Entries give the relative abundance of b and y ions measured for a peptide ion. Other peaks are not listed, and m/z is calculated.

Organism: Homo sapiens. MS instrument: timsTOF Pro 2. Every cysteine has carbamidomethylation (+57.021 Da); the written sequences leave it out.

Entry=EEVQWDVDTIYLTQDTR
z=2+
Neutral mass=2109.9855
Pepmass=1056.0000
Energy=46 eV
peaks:
486.219|100 b4
672.299|56 b5
886.394|74 b7
896.447|72 y7
1215.553|85 b10
1225.606|43 y10
1324.674|79 y11
1491.700|74 b12

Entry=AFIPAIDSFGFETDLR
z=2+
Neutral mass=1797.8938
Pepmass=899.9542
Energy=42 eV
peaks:
219.113|76 b2
332.197|100 b3
500.287|51 b5
504.278|67 y4
613.371|41 b6
633.320|54 y5
780.389|52 y6
837.410|40 y7
962.498|24 b9
984.479|26 y8
1071.510|28 y9
1166.588|35 b11
1186.537|37 y10
1299.622|43 y11
1370.659|13 y12
1467.711|83 y13

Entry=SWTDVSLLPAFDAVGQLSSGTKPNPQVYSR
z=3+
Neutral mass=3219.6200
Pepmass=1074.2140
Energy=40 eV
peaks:
274.119|35 b2
375.166|72 b3
490.193|72 b4
589.262|100 b5
676.294|56 b6
710.863|87 y13(2+)
789.378|56 b7
902.462|74 b8
960.490|31 y8
1076.045|91 y20(2+)
1160.090|94 y22(2+)
1216.632|66 y23(2+)
1217.620|89 b11
1273.174|28 y24(2+)
1316.690|73 y25(2+)
1423.738|56 y27(2+)

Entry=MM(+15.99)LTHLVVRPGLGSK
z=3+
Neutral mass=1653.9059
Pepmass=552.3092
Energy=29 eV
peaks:
279.083|87 b2
392.167|100 b3
493.215|85 b4
513.327|83 y10(2+)
581.856|96 y11(2+)
632.380|73 y12(2+)
688.922|90 y13(2+)
714.426|41 y7
813.494|52 y8
1376.837|6 y13

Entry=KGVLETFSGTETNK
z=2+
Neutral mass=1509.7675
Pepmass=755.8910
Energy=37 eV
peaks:
261.156|99 y2
398.276|84 b4
527.319|53 b5
628.366|100 b6
736.347|56 y7
775.435|42 b7
862.467|40 b8
984.463|59 y9
1020.536|65 b10
1113.506|45 y10
1149.579|38 b11
1226.590|42 y11
1250.626|34 b12
1364.669|39 b13
1382.680|46 y13

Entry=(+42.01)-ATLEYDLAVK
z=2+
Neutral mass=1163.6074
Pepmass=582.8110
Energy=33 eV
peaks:
328.187|58 b3
457.229|66 b4
708.393|89 y6
837.435|100 y7
1051.567|58 y9

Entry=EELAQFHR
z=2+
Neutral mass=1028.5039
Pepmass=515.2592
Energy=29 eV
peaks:
259.092|57 b2
312.178|57 y2
372.177|100 b3
443.214|31 b4
459.246|41 y3
587.305|83 y4
658.342|79 y5
771.426|53 y6

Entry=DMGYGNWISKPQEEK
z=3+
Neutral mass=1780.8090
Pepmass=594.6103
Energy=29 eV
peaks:
276.155|29 y2
304.096|49 b3
572.803|15 y9(2+)
629.825|71 y10(2+)
630.309|38 y5
658.336|63 y11(2+)
739.867|100 y12(2+)
768.378|93 y13(2+)
845.436|30 y7
958.520|61 y8

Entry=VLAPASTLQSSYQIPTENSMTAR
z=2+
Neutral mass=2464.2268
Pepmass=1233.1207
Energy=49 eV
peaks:
246.156|100 y2
539.319|66 b6
679.319|39 y6
753.451|47 b8
808.362|52 y7
881.509|72 b9
968.541|52 b10
1006.462|43 y9
1055.573|98 b11
1119.546|53 y10
1247.605|58 y11
1346.695|54 b13
1410.668|70 y12
1459.779|46 b14
1497.700|7 y13
1584.732|43 y14

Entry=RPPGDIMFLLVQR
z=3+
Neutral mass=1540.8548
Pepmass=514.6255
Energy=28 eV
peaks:
254.161|92 b2
303.178|28 y2
388.245|50 y6(2+)
402.246|69 y3
457.731|100 b8(2+)
515.330|75 y4
523.262|52 b5
628.414|47 y5
636.346|60 b6
767.387|68 b7
775.482|53 y6
906.523|14 y7
914.455|12 b8
1027.539|66 b9

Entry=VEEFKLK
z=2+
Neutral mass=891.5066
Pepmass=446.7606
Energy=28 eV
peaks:
229.118|54 b2
358.161|48 b3
505.229|38 b4
535.360|48 y4
664.403|32 y5
793.445|100 y6

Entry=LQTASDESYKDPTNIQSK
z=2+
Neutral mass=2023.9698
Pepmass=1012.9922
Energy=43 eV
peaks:
475.287|58 y4
787.431|100 y7
902.458|37 y8
995.432|61 b9
1030.553|37 y9
1123.527|37 b10
1193.616|95 y10

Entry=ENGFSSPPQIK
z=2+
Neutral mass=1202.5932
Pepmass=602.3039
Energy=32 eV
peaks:
301.114|55 b3
485.308|48 y4
582.361|55 y5
669.393|45 y6
756.425|100 y7
903.493|29 y8
960.515|35 y9
1057.495|21 b10

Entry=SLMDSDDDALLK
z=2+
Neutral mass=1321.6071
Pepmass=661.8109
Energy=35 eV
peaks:
260.197|44 y2
447.191|100 b4
559.345|38 y5
674.372|57 y6
789.399|33 y7
876.431|50 y8
991.458|64 y9
1122.498|24 y10